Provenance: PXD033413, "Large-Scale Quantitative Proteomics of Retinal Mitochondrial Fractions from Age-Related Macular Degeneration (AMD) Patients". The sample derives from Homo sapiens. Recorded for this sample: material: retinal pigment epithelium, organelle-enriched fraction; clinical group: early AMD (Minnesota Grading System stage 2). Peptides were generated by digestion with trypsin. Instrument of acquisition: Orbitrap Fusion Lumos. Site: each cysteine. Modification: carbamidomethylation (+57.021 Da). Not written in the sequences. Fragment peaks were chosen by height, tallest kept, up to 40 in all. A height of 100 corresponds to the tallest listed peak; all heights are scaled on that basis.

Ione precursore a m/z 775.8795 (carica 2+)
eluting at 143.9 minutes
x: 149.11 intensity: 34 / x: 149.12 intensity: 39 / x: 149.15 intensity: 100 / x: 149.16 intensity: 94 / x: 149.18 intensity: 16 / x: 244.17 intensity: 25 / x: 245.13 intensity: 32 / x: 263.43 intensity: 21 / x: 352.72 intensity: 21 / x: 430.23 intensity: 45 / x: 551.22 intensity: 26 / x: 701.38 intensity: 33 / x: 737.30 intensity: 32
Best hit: [+42.0106]-MTEFWLISAPGEK (0.90)
Formula: C72H107N15O21S
Cleavages seen: 4 of 12
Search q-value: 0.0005
Protein: V-type proton ATPase subunit C 1 (ATP6V1C1, P21283)
Residues: 1-13
Species: Homo sapiens
Measured neutral mass: 1549.744 Da
Order taken from the database: M1-F4, I7-A9, P10-K13
What each peak is: y4 (430.23), y7 (701.38), b4 (551.22), b5 (737.30)